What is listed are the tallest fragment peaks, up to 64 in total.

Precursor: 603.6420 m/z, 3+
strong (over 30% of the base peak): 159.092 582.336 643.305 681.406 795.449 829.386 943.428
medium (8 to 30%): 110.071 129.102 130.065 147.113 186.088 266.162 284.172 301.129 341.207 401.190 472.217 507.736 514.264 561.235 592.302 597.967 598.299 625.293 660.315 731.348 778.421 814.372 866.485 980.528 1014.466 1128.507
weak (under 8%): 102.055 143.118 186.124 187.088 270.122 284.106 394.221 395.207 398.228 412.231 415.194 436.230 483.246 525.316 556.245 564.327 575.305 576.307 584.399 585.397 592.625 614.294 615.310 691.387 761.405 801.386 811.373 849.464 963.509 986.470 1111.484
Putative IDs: {"ERDLEWNANVGLQHK": "secure"}
Mods: none
Theoretical neutral mass: 1807.8965 Da
Mass error: +4.2 ppm
Share of listed intensity explained: 81%
Bond coverage: 11 of 14
Source protein: Uncharacterized protein (Celly_2287, F0RGB6)
Position in protein: 168-182
Residues the ladder does not order: E1-L4
Peak identities: 147.113 = y1, 284.172 = y2, 412.231 = y3, 525.316 = y4, 582.336 = y5, 681.406 = y6, 341.207 = y6++, 795.449 = y7, 398.228 = y7++, 866.485 = y8, 980.528 = y9, 514.264 = b4, 643.305 = b5, 829.386 = b6, 415.194 = b6++, 943.428 = b7, 472.217 = b7++, 1014.466 = b8, 507.736 = b8++, 1128.507 = b9, 614.294 = b10++, 129.102 = y1-H2O, 266.162 = y2-H2O, 394.221 = y3-H2O, 395.207 = y3-NH3, 778.421 = y7-NH3, 849.464 = y8-NH3, 963.509 = y9-NH3, 625.293 = b5-H2O, 811.373 = b6-H2O, 1111.484 = b9-NH3, 556.245 = b9-NH3++, 102.055 = a1, 615.310 = a5, 801.386 = a6, 986.470 = a8, 597.967 = prec-NH3+++, 186.088 = internal-NA, 301.129 = internal-WN, 436.230 = internal-GLQH, 110.071 = imm H, 159.092 = imm W, 598.299 = prec-NH3+++ 13C

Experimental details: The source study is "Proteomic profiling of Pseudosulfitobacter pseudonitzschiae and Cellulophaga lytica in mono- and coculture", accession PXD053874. Organisms in this study: Cellulophaga lytica and Pseudosulfitobacter pseudonitzschiae. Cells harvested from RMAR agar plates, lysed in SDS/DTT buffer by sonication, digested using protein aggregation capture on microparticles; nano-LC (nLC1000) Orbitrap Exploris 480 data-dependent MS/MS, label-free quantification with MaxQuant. Conditions of this sample: material: cells from agar colonies; medium: RMAR agar (1.2% agar). Peptides were generated by digestion with trypsin. Mass spectrometer: Orbitrap Exploris 480. Fragmentation method: HCD.